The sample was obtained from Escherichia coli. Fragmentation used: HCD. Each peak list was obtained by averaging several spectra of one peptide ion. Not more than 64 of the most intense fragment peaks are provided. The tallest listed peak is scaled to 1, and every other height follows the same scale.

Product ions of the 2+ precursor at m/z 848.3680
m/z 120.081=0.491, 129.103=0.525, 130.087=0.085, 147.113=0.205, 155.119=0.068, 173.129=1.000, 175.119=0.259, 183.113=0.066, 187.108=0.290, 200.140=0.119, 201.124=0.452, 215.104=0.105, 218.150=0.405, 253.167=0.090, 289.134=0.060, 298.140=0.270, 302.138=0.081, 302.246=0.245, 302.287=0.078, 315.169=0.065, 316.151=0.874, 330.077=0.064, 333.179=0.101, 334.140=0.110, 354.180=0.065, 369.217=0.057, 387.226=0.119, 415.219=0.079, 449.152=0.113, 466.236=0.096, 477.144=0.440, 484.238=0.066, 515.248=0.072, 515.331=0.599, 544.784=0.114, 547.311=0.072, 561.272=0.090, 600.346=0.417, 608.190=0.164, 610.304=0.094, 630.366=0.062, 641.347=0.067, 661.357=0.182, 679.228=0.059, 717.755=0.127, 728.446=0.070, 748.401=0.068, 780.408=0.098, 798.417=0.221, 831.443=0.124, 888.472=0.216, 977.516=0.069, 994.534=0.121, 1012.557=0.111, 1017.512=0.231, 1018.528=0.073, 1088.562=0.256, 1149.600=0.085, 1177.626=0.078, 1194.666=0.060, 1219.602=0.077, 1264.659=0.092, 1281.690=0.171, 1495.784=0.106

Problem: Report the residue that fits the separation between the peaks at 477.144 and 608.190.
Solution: A gap of 131.046 fits methionine (M), residue mass 131.040.

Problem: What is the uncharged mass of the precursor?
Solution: In daltons, 1694.721, from (m/z − 1.00728) × 2.

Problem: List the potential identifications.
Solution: {"C[+39.9949]ADFMAEC[+57.0215]KPQVTR": "confident"}

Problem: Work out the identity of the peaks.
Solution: 175.12 y1 | 600.35 y5 | 728.45 y6 | 888.47 y7 | 1017.51 y8 | 1088.56 y9 | 544.78 y9 2+ | 1219.60 y10 | 610.30 y10 2+ | 330.08 b3 | 477.14 b4 | 608.19 b5 | 679.23 b6 | 449.15 a4 | 334.14 internal ADF | 120.08 imm. F | 1018.53 y8 isotope

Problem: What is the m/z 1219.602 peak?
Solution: That peak, m/z 1219.602, is y10: the last 10 residues (MAECKPQVTR), charge 1+.

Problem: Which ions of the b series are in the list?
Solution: b3, b4, b5 and b6.

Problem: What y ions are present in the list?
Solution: y1, y5, y6, y7, y8, y9 and y10.